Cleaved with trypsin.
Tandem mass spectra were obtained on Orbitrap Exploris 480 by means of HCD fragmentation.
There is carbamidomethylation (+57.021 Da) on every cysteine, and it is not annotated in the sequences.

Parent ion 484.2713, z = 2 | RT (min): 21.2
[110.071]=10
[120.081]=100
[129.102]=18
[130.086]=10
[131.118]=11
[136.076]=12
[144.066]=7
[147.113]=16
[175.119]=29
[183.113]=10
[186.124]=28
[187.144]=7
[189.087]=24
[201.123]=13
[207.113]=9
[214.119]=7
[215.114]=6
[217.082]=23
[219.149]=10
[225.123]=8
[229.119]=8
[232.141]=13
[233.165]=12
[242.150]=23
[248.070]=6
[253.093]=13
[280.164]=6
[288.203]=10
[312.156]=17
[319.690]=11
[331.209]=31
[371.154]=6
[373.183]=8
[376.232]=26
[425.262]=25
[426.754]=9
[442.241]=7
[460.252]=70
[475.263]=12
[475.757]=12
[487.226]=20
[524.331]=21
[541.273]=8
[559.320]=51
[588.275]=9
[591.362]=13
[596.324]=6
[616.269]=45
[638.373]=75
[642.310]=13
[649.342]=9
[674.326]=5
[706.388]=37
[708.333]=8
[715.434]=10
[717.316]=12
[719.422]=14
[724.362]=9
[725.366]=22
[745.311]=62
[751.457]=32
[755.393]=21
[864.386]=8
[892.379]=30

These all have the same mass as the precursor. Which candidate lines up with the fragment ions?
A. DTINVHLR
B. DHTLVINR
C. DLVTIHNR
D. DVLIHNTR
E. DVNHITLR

Choice A, DTINVHLR. Matched b and y ions per candidate: 10 for A, 4 for B, 3 for C, 2 for D and 3 for E.

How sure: 0.99
What each peak is: 110.071 = imm. H; 175.119 = y1; 189.087 = a2; 217.082 = b2; 288.203 = y2; 312.156 = b3-H2O; 319.690 = y5(2+); 376.232 = y6(2+); 425.262 = y3; 426.754 = y7(2+); 475.263 = parent-H2O(2+); 475.757 = parent-NH3(2+); 524.331 = y4; 638.373 = y5; 751.457 = y6